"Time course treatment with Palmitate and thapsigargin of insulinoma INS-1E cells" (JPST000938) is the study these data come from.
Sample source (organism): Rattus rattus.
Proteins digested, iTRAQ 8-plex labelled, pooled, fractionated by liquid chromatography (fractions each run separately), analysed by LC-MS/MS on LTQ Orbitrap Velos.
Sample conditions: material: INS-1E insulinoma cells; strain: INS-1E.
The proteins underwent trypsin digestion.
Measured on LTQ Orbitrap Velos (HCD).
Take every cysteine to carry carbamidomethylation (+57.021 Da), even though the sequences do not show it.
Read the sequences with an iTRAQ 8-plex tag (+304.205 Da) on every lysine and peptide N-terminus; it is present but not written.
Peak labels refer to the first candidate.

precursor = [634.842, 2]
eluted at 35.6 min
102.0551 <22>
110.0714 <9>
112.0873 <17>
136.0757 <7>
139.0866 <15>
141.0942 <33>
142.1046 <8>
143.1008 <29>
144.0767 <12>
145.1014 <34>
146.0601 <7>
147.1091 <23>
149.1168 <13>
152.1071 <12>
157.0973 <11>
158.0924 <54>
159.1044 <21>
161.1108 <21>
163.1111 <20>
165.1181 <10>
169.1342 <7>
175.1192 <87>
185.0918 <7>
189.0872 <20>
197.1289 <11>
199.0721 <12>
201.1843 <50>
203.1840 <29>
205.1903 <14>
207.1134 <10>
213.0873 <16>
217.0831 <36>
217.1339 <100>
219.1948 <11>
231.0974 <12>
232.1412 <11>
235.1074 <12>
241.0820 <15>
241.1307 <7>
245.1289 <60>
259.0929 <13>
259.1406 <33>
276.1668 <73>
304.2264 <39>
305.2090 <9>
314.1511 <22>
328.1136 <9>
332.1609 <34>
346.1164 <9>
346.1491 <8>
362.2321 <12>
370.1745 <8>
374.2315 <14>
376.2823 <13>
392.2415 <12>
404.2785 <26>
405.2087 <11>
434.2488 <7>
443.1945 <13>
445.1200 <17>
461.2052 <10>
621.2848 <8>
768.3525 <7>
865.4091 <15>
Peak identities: 175.1192 [y1 +R], 276.1668 [y2 +T], 405.2087 [y3 +E], 621.2848 [y5 +SE], 768.3525 [y6 +F], 865.4091 [y7 +P], 404.2785 [b1 +V], 158.0924 [y1-NH3], 259.1406 [y2-NH3], 376.2823 [a1], 314.1511 [internal PFS-H2O], 332.1609 [internal PFS], 461.2052 [internal PFSE], 102.0551 [imm E], 112.0873 [imm R-NH3], 305.2090 [tag ion]
Candidates, best first:
#1 VPFSEETR (99%)
Theoretical neutral mass: 1267.6715 Da
Intensity explained: 33%
Observed mass: 1267.669 Da